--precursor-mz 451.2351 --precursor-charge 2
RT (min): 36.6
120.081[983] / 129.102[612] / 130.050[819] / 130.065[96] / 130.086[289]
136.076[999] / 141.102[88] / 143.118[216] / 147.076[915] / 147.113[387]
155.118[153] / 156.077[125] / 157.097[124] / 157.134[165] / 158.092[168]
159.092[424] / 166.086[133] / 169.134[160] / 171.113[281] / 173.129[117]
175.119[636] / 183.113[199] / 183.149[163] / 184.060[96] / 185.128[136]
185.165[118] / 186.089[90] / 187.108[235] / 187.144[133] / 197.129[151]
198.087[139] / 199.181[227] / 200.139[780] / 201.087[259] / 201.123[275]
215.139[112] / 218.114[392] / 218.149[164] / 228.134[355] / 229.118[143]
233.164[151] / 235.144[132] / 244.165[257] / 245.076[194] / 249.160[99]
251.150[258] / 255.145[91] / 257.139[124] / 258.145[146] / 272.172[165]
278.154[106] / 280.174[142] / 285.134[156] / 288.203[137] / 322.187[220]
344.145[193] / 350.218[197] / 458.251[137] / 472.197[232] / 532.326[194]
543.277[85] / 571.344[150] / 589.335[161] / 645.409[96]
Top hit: NIEDVIAQ
P(correct): 0.95
Other contenders: -
Mods: none | Precursor mass error: +0.4 ppm | Explained intensity: 25% | Neutral mass: 900.456 Da | Peptide ends: one end was not made by the enzyme
Fragment annotation: 147.076 is y1; 130.050 is y1-NH3; 200.139 is a2; 218.114 is y2; 228.134 is b2; 201.087 is y2-NH3; 472.197 is b4; 344.145 is int EDV

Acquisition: Organism of origin: Mus musculus. Conditions of this sample: material: kidney mitochondrial membranes; genotype: wild type; health: healthy; time: age 4-5 weeks. Digestion: trypsin. The instrument in this experiment was Q Exactive HF; ions were fragmented by HCD.